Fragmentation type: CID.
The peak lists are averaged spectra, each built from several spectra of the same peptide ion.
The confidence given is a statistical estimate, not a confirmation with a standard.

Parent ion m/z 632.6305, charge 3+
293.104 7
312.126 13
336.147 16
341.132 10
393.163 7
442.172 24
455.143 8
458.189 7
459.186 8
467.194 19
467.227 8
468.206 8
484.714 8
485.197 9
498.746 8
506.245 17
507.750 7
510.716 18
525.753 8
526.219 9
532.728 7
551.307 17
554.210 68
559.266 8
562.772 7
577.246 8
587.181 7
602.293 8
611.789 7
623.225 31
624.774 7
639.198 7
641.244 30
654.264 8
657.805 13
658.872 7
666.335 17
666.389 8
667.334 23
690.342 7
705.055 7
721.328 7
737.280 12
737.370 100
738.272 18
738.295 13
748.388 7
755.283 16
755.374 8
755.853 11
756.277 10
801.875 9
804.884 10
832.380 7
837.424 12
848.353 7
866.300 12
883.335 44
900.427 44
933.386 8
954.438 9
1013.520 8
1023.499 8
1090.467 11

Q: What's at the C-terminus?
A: K = lysine.

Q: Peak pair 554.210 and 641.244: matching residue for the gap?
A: They sit 87.034 apart, and that matches serine (S) (residue mass 87.032).

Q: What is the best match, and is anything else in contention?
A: DHSDVSNQLYAN(deam)YAIGK - high, 99%

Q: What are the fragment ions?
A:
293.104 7 unassigned
312.126 13 a3
336.147 16 unassigned
341.132 10 unassigned
393.163 7 unassigned
442.172 24 b8²⁺
455.143 8 b4
458.189 7 unassigned
459.186 8 unassigned
467.194 19 unassigned
467.227 8 unassigned
468.206 8 unassigned
484.714 8 unassigned
485.197 9 unassigned
498.746 8 y9-NH3²⁺
506.245 17 unassigned
507.750 7 unassigned
510.716 18 unassigned
525.753 8 unassigned
526.219 9 a5
532.728 7 unassigned
551.307 17 y5
554.210 68 b5
559.266 8 unassigned
562.772 7 y10-NH3²⁺
577.246 8 unassigned
587.181 7 unassigned
602.293 8 unassigned
611.789 7 unassigned
623.225 31 b6-H2O
624.774 7 unassigned
639.198 7 unassigned
641.244 30 b6
654.264 8 unassigned
657.805 13 unassigned
658.872 7 unassigned
666.335 17 y6
666.389 8 unassigned
667.334 23 unassigned
690.342 7 unassigned
705.055 7 unassigned
721.328 7 unassigned
737.280 12 b7-H2O
737.370 100 y7
738.272 18 unassigned
738.295 13 unassigned
748.388 7 unassigned
755.283 16 b7
755.374 8 unassigned
755.853 11 unassigned
756.277 10 b7 13C
801.875 9 unassigned
804.884 10 unassigned
832.380 7 unassigned
837.424 12 unassigned
848.353 7 unassigned
866.300 12 b8-NH3
883.335 44 b8
900.427 44 y8
933.386 8 unassigned
954.438 9 unassigned
1013.520 8 y9
1023.499 8 unassigned
1090.467 11 unassigned

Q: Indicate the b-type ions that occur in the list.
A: b4, b5, b6, b7 and b8.